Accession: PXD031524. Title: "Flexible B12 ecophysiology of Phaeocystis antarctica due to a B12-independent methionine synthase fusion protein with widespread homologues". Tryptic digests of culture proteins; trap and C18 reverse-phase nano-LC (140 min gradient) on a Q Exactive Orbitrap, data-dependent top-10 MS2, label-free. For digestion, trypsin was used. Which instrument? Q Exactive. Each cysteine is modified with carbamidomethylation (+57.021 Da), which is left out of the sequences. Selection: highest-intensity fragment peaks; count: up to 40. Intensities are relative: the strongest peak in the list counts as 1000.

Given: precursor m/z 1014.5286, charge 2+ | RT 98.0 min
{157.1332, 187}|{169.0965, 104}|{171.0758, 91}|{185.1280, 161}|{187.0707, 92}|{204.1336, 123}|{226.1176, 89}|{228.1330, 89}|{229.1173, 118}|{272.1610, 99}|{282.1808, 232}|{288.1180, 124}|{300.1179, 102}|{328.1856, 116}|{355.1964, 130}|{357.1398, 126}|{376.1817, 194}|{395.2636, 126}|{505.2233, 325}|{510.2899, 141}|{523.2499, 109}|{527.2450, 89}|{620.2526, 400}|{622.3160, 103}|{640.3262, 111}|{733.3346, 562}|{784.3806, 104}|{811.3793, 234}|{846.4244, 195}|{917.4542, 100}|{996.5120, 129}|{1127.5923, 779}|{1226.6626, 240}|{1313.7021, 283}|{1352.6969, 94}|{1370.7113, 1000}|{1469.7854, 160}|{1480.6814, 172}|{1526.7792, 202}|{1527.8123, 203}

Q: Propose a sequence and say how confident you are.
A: ALSTEGVGSVLPAILDEGDGK
Conf.: 0.98

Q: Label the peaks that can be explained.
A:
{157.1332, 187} a2+|{169.0965, 104} int PA|{171.0758, 91} unknown|{185.1280, 161} b2+|{187.0707, 92} int EG|{204.1336, 123} y2+|{226.1176, 89} unknown|{228.1330, 89} unknown|{229.1173, 118} int LD|{272.1610, 99} b3+|{282.1808, 232} int LPA|{288.1180, 124} int TEG|{300.1179, 102} unknown|{328.1856, 116} unknown|{355.1964, 130} b4-H2O+|{357.1398, 126} unknown|{376.1817, 194} y4+|{395.2636, 126} int LPAI|{505.2233, 325} y5+|{510.2899, 141} int PAILD|{523.2499, 109} unknown|{527.2450, 89} unknown|{620.2526, 400} y6+|{622.3160, 103} unknown|{640.3262, 111} b7-H2O+|{733.3346, 562} y7+|{784.3806, 104} b9-H2O+|{811.3793, 234} unknown|{846.4244, 195} y8+|{917.4542, 100} y9+|{996.5120, 129} unknown|{1127.5923, 779} y11+|{1226.6626, 240} y12+|{1313.7021, 283} y13+|{1352.6969, 94} y14-H2O+|{1370.7113, 1000} y14+|{1469.7854, 160} y15+|{1480.6814, 172} unknown|{1526.7792, 202} unknown|{1527.8123, 203} unknown

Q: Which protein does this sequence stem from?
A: ABC transporter domain-containing protein (PANT1444_LOCUS2853, A0A7S0E382), residues 127 to 147.

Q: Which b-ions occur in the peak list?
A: b2 and b3.

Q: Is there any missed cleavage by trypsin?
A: Zero.